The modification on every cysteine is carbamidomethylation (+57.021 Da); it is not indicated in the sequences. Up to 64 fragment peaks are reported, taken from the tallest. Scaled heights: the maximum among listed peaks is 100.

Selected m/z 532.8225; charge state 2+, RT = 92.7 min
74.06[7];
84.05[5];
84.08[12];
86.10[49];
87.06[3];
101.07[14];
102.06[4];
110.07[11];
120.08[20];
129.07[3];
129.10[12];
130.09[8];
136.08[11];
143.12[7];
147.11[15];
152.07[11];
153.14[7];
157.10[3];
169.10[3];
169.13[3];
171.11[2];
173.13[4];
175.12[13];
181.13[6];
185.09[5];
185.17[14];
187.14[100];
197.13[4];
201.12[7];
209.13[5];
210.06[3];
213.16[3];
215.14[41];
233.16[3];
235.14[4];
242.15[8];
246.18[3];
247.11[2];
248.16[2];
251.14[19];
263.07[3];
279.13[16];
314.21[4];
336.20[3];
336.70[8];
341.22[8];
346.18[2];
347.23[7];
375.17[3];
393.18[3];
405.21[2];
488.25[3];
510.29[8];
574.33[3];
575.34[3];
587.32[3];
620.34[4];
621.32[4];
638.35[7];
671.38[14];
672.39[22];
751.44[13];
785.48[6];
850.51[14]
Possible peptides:
* TLVIQYTVK - secure, 99%
Modifications: none; Monoisotopic mass: 1063.6277 Da; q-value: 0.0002; Order taken from the database: T1-L2
Peak identities:
74.06: a1
84.05: Q-NH3 immonium
84.08: K-NH3 immonium
86.10: L/I immonium
101.07: Q immonium
129.10: y1-H2O
130.09: y1-NH3
136.08: Y immonium
147.11: y1
173.13: int. TV-CO
185.17: int. LV-CO
187.14: a2
197.13: b2-H2O
201.12: int. TV
213.16: int. LV
215.14: b2
242.15: int. IQ
246.18: y2
314.21: b3
341.22: int. VIQ
347.23: y3
375.17: int. QYT-H2O
393.18: int. QYT
405.21: int. IQY
510.29: y4
620.34: y5-H2O
621.32: y5-NH3
638.35: y5
751.44: y6
850.51: y7

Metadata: Species in the dataset: Caenorhabditis elegans and Homo sapiens. Protein cleavage by trypsin. Instrument: Q Exactive HF (fragmentation by HCD).